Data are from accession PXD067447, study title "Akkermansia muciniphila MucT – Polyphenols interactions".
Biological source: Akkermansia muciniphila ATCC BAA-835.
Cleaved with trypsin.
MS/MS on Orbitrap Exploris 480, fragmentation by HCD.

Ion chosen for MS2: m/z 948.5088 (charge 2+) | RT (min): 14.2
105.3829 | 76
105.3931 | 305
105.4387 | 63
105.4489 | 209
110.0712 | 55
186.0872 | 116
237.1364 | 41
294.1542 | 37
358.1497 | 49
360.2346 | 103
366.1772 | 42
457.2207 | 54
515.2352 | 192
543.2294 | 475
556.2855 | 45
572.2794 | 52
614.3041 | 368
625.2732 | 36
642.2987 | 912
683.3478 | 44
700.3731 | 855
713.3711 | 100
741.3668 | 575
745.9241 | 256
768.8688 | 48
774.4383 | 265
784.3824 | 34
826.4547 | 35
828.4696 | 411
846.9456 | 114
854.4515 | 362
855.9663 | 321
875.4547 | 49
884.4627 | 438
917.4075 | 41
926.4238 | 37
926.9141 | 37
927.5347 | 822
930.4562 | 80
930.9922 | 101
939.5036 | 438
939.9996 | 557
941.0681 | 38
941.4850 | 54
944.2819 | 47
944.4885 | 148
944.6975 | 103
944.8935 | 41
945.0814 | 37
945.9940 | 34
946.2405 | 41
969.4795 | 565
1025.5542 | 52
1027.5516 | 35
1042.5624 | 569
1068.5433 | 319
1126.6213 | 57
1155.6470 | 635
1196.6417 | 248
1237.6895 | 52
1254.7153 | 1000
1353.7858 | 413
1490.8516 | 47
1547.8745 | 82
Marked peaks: y3 = 360.2346; y6 = 700.3731; y7 = 828.4696; y8 = 927.5347; y9 = 1042.5624; y10 = 1155.6470; y11 = 1254.7153; y12 = 1353.7858; y13 = 1490.8516; y13^2 = 745.9241; y14 = 1547.8745; y14^2 = 774.4383; y15^2 = 855.9663; b2 = 186.0872; b5 = 543.2294; b6 = 642.2987; b7 = 741.3668; b8 = 854.4515; b9 = 969.4795; b10 = 1068.5433; b11 = 1196.6417; b15^2 = 846.9456; b16^2 = 875.4547; y6-NH3 = 683.3478; y11-NH3 = 1237.6895; b6-NH3 = 625.2732; a5 = 515.2352; a6 = 614.3041; a7 = 713.3711; a8 = 826.4547; a9 = 941.4850; prec-H2O^2 = 939.5036; prec-NH3^2 = 939.9996; int(HV) = 237.1364; int(GHV) = 294.1542; int(YGH) = 358.1497; int(YGHV) = 457.2207; Imm-H = 110.0712
ID: GQYGHVVIDVKPNERGK
Est. probability: 99%
Chemical formula: C83H134N26O25
Calculated mass: 1895.0013 Da
Matched intensity: 84%
Protein match: Elongation factor G (fusA, B2UMU2)
Position in protein: 527-543
Taxon: Akkermansia muciniphila
Measured neutral mass: 1895.003 Da